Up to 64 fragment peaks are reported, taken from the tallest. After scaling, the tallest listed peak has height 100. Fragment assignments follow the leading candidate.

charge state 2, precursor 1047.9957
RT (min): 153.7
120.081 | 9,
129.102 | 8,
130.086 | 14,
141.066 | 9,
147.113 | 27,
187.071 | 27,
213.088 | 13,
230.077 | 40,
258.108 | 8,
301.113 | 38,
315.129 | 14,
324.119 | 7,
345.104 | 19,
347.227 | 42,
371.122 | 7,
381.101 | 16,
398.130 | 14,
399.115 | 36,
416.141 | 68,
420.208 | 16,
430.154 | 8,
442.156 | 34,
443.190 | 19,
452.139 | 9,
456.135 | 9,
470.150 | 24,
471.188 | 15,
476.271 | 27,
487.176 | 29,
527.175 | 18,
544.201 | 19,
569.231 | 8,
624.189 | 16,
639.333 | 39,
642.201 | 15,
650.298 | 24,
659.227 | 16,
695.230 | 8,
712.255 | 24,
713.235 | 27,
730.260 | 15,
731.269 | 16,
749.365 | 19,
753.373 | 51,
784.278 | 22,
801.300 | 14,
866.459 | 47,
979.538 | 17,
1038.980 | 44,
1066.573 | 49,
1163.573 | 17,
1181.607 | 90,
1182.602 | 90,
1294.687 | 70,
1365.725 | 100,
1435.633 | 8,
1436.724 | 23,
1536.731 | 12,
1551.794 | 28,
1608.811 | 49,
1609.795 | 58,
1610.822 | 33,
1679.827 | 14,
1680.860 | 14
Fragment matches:
129.10 → y1-H2O
130.09 → y1-NH3
147.11 → y1
187.07 → b2
230.08 → internal DN
258.11 → internal N(+0.98)AA
301.11 → b3
315.13 → internal AGN(+0.98)A
345.10 → internal DND
347.23 → y3
398.13 → b4-H2O
399.12 → b4-NH3
416.14 → b4
470.15 → b5-NH3
476.27 → y4
487.18 → b5
527.18 → b6-NH3
544.20 → b6
639.33 → y5
642.20 → b7-NH3
659.23 → b7
712.26 → b8-H2O
713.24 → b8-NH3
730.26 → b8
753.37 → y6
784.28 → b9-NH3
801.30 → b9
866.46 → y7
979.54 → y8
1038.98 → prec-H2O++
1066.57 → y9
1163.57 → y10-H2O
1181.61 → y10
1182.60 → y10 isotope
1294.69 → y11
1365.73 → y12
1551.79 → y14
1608.81 → y15
1679.83 → y16
Assignment: ADNDAGN(+0.98)AAIDSLLNYETVK
ID confidence: 99%
Lower-ranked matches: n/a
Calculated monoisotopic mass: 2093.9753 Da; Intensity explained: 76%; Bond coverage: 17 of 19; Residues whose order the peaks leave open: A1-D2, T18-V19

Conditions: In terms of species, the sample is from Homo sapiens. Sample conditions: method: Q Exactive, LC-MS/MS. Digested with trypsin. Fragmentation | HCD.